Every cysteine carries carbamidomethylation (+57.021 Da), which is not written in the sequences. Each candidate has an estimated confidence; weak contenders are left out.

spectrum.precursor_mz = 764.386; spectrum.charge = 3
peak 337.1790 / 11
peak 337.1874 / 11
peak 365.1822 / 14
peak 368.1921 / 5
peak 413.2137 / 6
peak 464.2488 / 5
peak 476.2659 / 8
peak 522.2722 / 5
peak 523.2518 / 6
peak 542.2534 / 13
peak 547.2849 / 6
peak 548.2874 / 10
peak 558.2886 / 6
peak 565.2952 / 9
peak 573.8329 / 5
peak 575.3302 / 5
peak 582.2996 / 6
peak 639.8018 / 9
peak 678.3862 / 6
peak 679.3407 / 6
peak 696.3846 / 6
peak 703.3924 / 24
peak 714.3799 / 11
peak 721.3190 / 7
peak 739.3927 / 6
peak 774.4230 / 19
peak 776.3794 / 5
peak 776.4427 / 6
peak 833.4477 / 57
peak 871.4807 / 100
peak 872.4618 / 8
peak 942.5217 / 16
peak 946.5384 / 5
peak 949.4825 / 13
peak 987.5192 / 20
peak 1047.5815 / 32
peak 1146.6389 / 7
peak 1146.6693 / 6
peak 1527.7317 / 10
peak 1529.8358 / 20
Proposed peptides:
#1 STLANAGVSYANEAAPAGAVAVMR: 90%
Explained intensity: 36%
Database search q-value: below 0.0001
Protein match: Major facilitator superfamily transporter (CCNA_00025, A0A0H3C3L7)
Position in protein: 379-402
Ions assigned: 476.2659 -> y4, 558.2886 -> b6, 575.3302 -> y5, 703.3924 -> y7, 714.3799 -> b8, 774.4230 -> y8, 871.4807 -> y9, 942.5217 -> y10

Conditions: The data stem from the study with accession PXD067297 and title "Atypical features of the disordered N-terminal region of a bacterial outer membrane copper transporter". Species sampled: Caulobacter vibrioides NA1000. Sample details: strain: NA1000; medium: PYE. Enzyme: trypsin. Instrument for these spectra: timsTOF Pro.